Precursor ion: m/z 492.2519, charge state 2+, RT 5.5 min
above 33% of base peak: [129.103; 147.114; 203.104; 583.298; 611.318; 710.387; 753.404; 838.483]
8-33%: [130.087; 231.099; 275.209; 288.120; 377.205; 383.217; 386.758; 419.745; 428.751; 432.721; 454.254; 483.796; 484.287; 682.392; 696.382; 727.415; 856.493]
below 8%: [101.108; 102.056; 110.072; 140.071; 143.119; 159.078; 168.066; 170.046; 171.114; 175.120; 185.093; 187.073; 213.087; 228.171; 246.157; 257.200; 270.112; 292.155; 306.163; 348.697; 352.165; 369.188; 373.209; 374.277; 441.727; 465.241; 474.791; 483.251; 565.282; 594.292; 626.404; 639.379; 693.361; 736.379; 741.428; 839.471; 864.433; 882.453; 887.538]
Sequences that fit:
1. TEGLEAHAR (99%)
Explained intensity: 42%
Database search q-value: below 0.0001
Residues the ladder does not order: none
Fragment assignments:
753.404: y7
203.104: a2
583.298: y5
231.099: b2
454.254: y4
288.120: b3
377.205: y7 2+
696.382: y6
383.217: y3
432.721: y8-H2O 2+
882.453: y8
175.120: y1
736.379: y7-NH3
246.157: y2
441.727: y8 2+
143.119: internal GL-CO
483.251: precursor-H2O 2+
171.114: internal GL
864.433: y8-H2O
565.282: y5-H2O
102.056: Imm-E
213.087: b2-H2O
270.112: b3-H2O
159.078: internal EG-CO
110.072: Imm-H
187.073: internal EG
348.697: y6 2+
292.155: y5 2+

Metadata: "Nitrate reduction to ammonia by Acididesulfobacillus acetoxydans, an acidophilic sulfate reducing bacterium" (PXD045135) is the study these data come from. Material from Acididesulfobacillus acetoxydans was analysed. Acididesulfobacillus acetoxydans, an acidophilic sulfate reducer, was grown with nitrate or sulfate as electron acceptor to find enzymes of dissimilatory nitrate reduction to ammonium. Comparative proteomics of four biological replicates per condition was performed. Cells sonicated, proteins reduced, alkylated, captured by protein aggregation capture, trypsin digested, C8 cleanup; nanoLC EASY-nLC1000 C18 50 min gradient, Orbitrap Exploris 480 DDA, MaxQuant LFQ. The sample: strain: DSM 29876; material: cells; medium: anoxic basal medium with glycerol and yeast extract; time: mid-exponential phase; treatment: sulfate as electron acceptor (20 mM sulfate). The enzyme used for digestion was trypsin. Fragmentation: HCD; instrument: Orbitrap Exploris 480.